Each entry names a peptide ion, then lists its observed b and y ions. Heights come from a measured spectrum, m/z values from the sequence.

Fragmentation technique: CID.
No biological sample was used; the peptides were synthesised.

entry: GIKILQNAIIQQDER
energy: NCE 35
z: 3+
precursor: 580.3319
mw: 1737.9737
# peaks
476.303 ... 100 (b9++)
788.390 ... 92 (y6+)
675.306 ... 80 (y5+)
532.845 ... 64 (b10++)
419.761 ... 59 (b8++)
547.247 ... 54 (y4+)
951.599 ... 53 (b9+)
394.698 ... 49 (y6++)
838.515 ... 47 (b8+)
660.904 ... 36 (b12++)
596.874 ... 31 (b11++)
782.938 ... 19 (b14++)
338.156 ... 18 (y5++)
304.162 ... 16 (y2+)
1064.683 ... 14 (b10+)
718.417 ... 11 (b13++)
451.241 ... 11 (y7++)
901.474 ... 11 (y7+)
384.242 ... 10 (b7++)
525.376 ... 8 (b5+)
653.434 ... 8 (b6+)
607.810 ... 5 (y10++)
412.292 ... 4 (b4+)
767.477 ... 3 (b7+)
175.119 ... 3 (y1+)
299.208 ... 2 (b3+)
486.759 ... 2 (y8++)
784.941 ... 2 (y13++)
1192.741 ... 1 (b11+)
841.483 ... 1 (y14++)
664.352 ... 1 (y11++)
327.221 ... 1 (b6++)
263.192 ... 1 (b5++)
972.511 ... 1 (y8+)
210.098 ... 1 (y3++)
171.113 ... 1 (b2+)
1086.554 ... 1 (y9+)

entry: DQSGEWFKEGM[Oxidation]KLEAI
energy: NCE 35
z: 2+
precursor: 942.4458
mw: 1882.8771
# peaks
884.932 ... 100 (y15++)
876.898 ... 95 (b15++)
841.380 ... 77 (b14++)
777.387 ... 51 (y13++)
777.417 ... 51 (y7+)
850.337 ... 36 (b7+)
1034.555 ... 35 (y9+)
1181.623 ... 30 (y10+)
1107.474 ... 28 (b9+)
776.859 ... 27 (b13++)
820.903 ... 25 (y14++)
703.268 ... 25 (b6+)
1367.703 ... 22 (y11+)
906.460 ... 20 (y8+)
1439.626 ... 15 (b12+)
1311.531 ... 15 (b11+)
517.189 ... 13 (b5+)
573.361 ... 12 (y5+)
1164.496 ... 10 (b10+)
720.317 ... 10 (b12++)
720.396 ... 10 (y6+)
978.432 ... 6 (b8+)
1553.767 ... 4 (y13+)
684.355 ... 4 (y11++)
1640.799 ... 4 (y14+)
331.125 ... 4 (b3+)
445.266 ... 3 (y4+)
748.876 ... 3 (y12++)
1552.710 ... 3 (b13+)
591.315 ... 3 (y10++)
656.269 ... 3 (b11++)
1496.745 ... 2 (y12+)
388.146 ... 1 (b4+)
554.241 ... 1 (b9++)
332.182 ... 1 (y3+)
1681.753 ... 1 (b14+)
1752.790 ... 1 (b15+)

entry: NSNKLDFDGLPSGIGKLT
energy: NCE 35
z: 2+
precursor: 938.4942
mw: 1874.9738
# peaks
772.456 ... 100 (y8+)
878.965 ... 70 (b17++)
1104.532 ... 63 (b10+)
1204.657 ... 30 (y12+)
942.562 ... 29 (y10+)
1319.684 ... 25 (y13+)
672.331 ... 22 (b6+)
1458.722 ... 17 (b14+)
1432.768 ... 16 (y14+)
1057.589 ... 14 (y11+)
557.304 ... 12 (b5+)
819.400 ... 11 (b7+)
837.957 ... 11 (y16++)
418.266 ... 10 (y4+)
881.473 ... 9 (y17++)
822.423 ... 8 (b16++)
885.540 ... 7 (y9+)
780.935 ... 7 (y15++)
588.372 ... 7 (y6+)
1288.617 ... 6 (b12+)
673.323 ... 6 (b13++)
991.448 ... 4 (b9+)
1201.585 ... 4 (b11+)
1515.744 ... 4 (b15+)
675.404 ... 4 (y7+)
1345.638 ... 4 (b13+)
444.220 ... 3 (b4+)
1560.863 ... 2 (y15+)
361.245 ... 2 (y3+)
531.350 ... 2 (y5+)
729.865 ... 2 (b14++)
758.376 ... 2 (b15++)
316.125 ... 1 (b3+)
601.296 ... 1 (b11++)
443.274 ... 1 (y9++)
496.228 ... 1 (b9++)
1643.839 ... 1 (b16+)
1674.906 ... 1 (y16+)
660.346 ... 1 (y13++)
529.298 ... 1 (y11++)
552.770 ... 1 (b10++)
934.427 ... 1 (b8+)

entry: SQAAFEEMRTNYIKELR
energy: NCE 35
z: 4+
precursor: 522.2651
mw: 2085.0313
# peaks
216.098 ... 100 (b2+)
662.364 ... 87 (y10++)
441.912 ... 53 (y10+++)
287.135 ... 32 (b3+)
288.203 ... 25 (y2+)
484.926 ... 16 (y11+++)
545.341 ... 9 (y4+)
505.241 ... 9 (b5+)
527.940 ... 8 (y12+++)
358.172 ... 7 (b4+)
667.007 ... 6 (y16+++)
791.406 ... 5 (y12++)
763.326 ... 4 (b7+)
417.246 ... 4 (y3+)
658.425 ... 3 (y5+)
726.885 ... 3 (y11++)
864.941 ... 3 (y13++)
600.286 ... 3 (b15+++)
714.814 ... 2 (b12++)
182.452 ... 2 (y4+++)
468.269 ... 2 (y7++)
634.283 ... 2 (b6+)
175.119 ... 2 (y1+)
273.174 ... 1 (y4++)
411.248 ... 1 (y6++)
771.356 ... 1 (b13++)
398.231 ... 1 (y9+++)
557.272 ... 1 (b14+++)
596.844 ... 1 (y9++)
346.198 ... 1 (y8+++)
835.404 ... 1 (b14++)
935.531 ... 1 (y7+)
821.488 ... 1 (y6+)
1036.579 ... 1 (y8+)
209.126 ... 1 (y3++)
274.501 ... 1 (y6+++)
1050.467 ... 1 (b9+)
1000.007 ... 1 (y16++)
894.366 ... 1 (b8+)

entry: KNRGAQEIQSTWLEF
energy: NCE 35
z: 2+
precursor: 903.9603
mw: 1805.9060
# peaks
821.421 ... 100 (b14++)
756.900 ... 57 (b13++)
1025.549 ... 28 (b9+)
784.406 ... 20 (b7+)
700.357 ... 17 (b12++)
1213.628 ... 11 (b11+)
655.363 ... 11 (b6+)
897.490 ... 10 (b8+)
1399.708 ... 6 (b12+)
1112.581 ... 6 (b10+)
527.305 ... 4 (b5+)
594.292 ... 3 (y4+)
607.318 ... 3 (b11++)
1512.792 ... 3 (b13+)
1023.515 ... 3 (y8+)
1678.818 ... 3 (y14+)
839.913 ... 2 (y14++)
399.246 ... 2 (b3+)
1564.775 ... 2 (y13+)
782.372 ... 2 (y6+)
513.278 ... 2 (b9++)
695.340 ... 2 (y5+)
408.213 ... 1 (y3+)
1408.674 ... 1 (y12+)
1280.616 ... 1 (y10+)
910.430 ... 1 (y7+)
295.129 ... 1 (y2+)
449.249 ... 1 (b8++)
556.794 ... 1 (b10++)
1152.557 ... 1 (y9+)
392.707 ... 1 (b7++)
456.268 ... 1 (b4+)
1641.834 ... 1 (b14+)
1351.653 ... 1 (y11+)

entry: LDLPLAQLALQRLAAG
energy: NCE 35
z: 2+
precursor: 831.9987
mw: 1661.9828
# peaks
794.483 ... 100 (b15++)
728.441 ... 62 (y7+)
723.446 ... 53 (b13++)
615.357 ... 52 (y6+)
935.556 ... 49 (b9+)
1176.699 ... 46 (b11+)
1040.621 ... 40 (y10+)
799.478 ... 40 (y8+)
1048.640 ... 39 (b10+)
912.562 ... 38 (y9+)
1332.800 ... 31 (b12+)
1111.658 ... 27 (y11+)
864.519 ... 25 (b8+)
751.435 ... 23 (b7+)
717.943 ... 19 (y14++)
1321.795 ... 19 (y13+)
1445.884 ... 13 (b13+)
331.198 ... 6 (y4+)
342.202 ... 4 (b3+)
1224.742 ... 4 (y12+)
1516.921 ... 1 (b14+)
775.457 ... 1 (y15++)
456.785 ... 1 (y9++)
612.875 ... 1 (y12++)
1434.879 ... 1 (y14+)
400.243 ... 1 (y8++)
556.333 ... 1 (y11++)
520.814 ... 1 (y10++)
1587.958 ... 1 (b15+)

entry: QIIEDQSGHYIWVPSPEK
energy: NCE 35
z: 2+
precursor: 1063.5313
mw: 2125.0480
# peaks
557.293 ... 100 (y5+)
1569.770 ... 48 (b13+)
656.361 ... 43 (y6+)
842.441 ... 39 (y7+)
999.502 ... 25 (y17++)
955.525 ... 23 (y8+)
373.208 ... 21 (y3+)
1118.588 ... 19 (y9+)
1470.701 ... 18 (b12+)
1312.668 ... 16 (y11+)
1399.700 ... 16 (y12+)
1284.622 ... 14 (b11+)
1255.647 ... 13 (y10+)
942.960 ... 13 (y16++)
1008.474 ... 13 (b9+)
1527.759 ... 11 (y13+)
764.383 ... 9 (y13++)
1171.538 ... 8 (b10+)
990.479 ... 8 (b17++)
599.304 ... 6 (b5+)
1642.786 ... 6 (y14+)
355.234 ... 5 (b3+)
727.362 ... 5 (b6+)
877.431 ... 5 (b15++)
814.394 ... 4 (b7+)
460.240 ... 4 (y4+)
785.388 ... 4 (b13++)
484.277 ... 4 (b4+)
871.416 ... 3 (b8+)
1753.854 ... 3 (b15+)
586.273 ... 2 (b10++)
628.327 ... 2 (y10++)
1771.829 ... 2 (y15+)
700.354 ... 1 (y12++)
1884.913 ... 1 (y16+)
735.854 ... 1 (b12++)
1979.950 ... 1 (b17+)
1666.822 ... 1 (b14+)

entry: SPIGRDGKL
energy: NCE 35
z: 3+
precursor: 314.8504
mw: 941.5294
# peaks
379.730 ... 100 (y7++)
428.256 ... 52 (y8++)
323.188 ... 23 (y6++)
185.092 ... 10 (b2+)
406.225 ... 3 (b8++)
298.176 ... 3 (b3+)
132.102 ... 1 (y1+)
256.153 ... 1 (b5++)
317.218 ... 1 (y3+)
294.677 ... 1 (y5++)
432.245 ... 1 (y4+)
645.368 ... 1 (y6+)
626.326 ... 1 (b6+)
342.177 ... 1 (b7++)
355.198 ... 1 (b4+)
260.197 ... 1 (y2+)
758.452 ... 1 (y7+)
159.113 ... 1 (y3++)
216.626 ... 1 (y4++)
588.346 ... 1 (y5+)
511.299 ... 1 (b5+)
683.347 ... 1 (b7+)